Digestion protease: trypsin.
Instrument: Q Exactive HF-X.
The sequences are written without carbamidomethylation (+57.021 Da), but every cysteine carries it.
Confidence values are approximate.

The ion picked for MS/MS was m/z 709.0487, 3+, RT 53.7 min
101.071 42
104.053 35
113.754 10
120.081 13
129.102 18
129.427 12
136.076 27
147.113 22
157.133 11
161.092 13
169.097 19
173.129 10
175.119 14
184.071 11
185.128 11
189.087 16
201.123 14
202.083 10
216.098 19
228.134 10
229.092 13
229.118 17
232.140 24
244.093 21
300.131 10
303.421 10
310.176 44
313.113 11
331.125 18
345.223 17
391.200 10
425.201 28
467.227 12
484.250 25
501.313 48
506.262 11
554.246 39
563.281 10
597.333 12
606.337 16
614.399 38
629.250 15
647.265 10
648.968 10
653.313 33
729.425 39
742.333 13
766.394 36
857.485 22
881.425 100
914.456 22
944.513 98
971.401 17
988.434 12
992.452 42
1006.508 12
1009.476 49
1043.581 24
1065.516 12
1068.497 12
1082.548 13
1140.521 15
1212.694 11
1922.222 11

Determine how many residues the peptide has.
21 residues.

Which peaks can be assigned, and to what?
- y1 +R, 175.12
- y2 +G, 232.14
- y3 +I, 345.22
- y5 +GV, 501.31
- y6 +L, 614.40
- y7 +D, 729.43
- y8 +Q, 857.49
- y9 +S, 944.51
- y10 +V, 1043.58
- y12 2+ +PA, 606.34
- b2 +LA, 185.13
- b5 +NNA, 484.25
- b6 +I, 597.33
- b9 +TTD, 914.46
- b11 +PA, 1082.55
- b5-NH3, 467.23
- b11-NH3, 1065.52
- a2, 157.13
- int ANN, 300.13
- int SQD-H2O, 313.11
- int SQD, 331.13
- immonium Q, 101.07

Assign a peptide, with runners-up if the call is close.
LANNAITTDPAVSQDLGVIGR
Conf.: almost certain, 99%
Probable second peptide in the scan: TSQNSELNNMQDLVEDYK (3+, m/z 709.99): y1 147.11, b2 189.09, y2 310.18, y3 425.20, y4 554.25, b6 647.27, y5 653.31, y6 766.39, y7 881.43, b9 988.43, y8 1009.48, y9 1140.52